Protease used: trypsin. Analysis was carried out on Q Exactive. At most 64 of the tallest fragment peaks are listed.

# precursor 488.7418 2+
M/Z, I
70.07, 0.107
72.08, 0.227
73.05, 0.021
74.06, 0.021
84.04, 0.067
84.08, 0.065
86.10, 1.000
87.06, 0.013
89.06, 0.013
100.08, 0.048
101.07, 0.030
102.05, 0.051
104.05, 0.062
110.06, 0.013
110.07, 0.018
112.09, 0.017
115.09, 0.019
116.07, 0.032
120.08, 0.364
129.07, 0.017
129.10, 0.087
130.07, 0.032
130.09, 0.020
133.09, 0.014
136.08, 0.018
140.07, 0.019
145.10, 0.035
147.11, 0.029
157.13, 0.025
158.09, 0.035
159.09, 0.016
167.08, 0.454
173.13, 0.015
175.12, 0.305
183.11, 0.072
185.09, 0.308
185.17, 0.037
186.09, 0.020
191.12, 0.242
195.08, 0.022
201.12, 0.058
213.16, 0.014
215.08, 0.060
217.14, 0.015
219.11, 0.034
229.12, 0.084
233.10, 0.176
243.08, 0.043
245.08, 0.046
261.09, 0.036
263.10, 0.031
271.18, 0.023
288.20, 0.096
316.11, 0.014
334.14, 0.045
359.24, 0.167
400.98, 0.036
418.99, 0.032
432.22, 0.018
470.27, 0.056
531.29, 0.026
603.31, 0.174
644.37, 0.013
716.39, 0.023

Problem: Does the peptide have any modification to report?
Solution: Nope.

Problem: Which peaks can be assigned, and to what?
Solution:
y1 175.12
y2 288.20
y3 359.24
y5 603.31
y6 716.39
b2 261.09
y1-NH3 158.09
y2-NH3 271.18
y4-H2O 470.27
b2-H2O 243.08
a1 102.05
a2 233.10
int. LD-CO 201.12
int. LD 229.12
int. DE 245.08
int. DEA 316.11
imm. E-H2O 84.04
imm. L/I 86.10
imm. M 104.05
imm. R-NH3 112.09

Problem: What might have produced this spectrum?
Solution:
  EMLDEALR (prob. 0.99)